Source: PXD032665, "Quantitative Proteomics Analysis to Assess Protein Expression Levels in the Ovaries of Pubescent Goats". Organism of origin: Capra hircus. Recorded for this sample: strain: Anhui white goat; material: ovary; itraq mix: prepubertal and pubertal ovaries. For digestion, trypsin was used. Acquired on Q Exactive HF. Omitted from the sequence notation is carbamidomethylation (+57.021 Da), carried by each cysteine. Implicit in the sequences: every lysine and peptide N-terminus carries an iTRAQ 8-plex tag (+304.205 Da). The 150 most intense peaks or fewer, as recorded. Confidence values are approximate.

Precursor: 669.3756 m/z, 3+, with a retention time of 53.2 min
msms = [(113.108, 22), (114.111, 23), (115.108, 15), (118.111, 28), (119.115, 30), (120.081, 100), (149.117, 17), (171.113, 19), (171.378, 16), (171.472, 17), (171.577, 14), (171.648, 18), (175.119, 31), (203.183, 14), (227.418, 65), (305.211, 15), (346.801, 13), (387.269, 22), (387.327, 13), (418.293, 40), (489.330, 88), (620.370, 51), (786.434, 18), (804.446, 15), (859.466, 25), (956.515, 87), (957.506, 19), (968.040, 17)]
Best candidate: IAMPSFVPTQQDVLR, highly likely
Elemental formula: C83[13C]7H148N23[15N]O25S
Share of listed intensity explained: 60%
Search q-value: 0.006
Organism: Capra hircus
Measured neutral mass: 2005.105 Da
Residues whose order the peaks leave open: P4-S5, F6-V7, T9-D12, V13-L14
Peaks accounted for:
reporter 113.108
reporter 114.111
reporter 115.108
reporter 118.111
reporter 119.115
y1+ 175.119
whole tag 305.211
y3+ 387.269
b1+ 418.293
b2+ 489.330
b3+ 620.370
b5-H2O+ 786.434
b5+ 804.446
y7+ 859.466
y8+ 956.515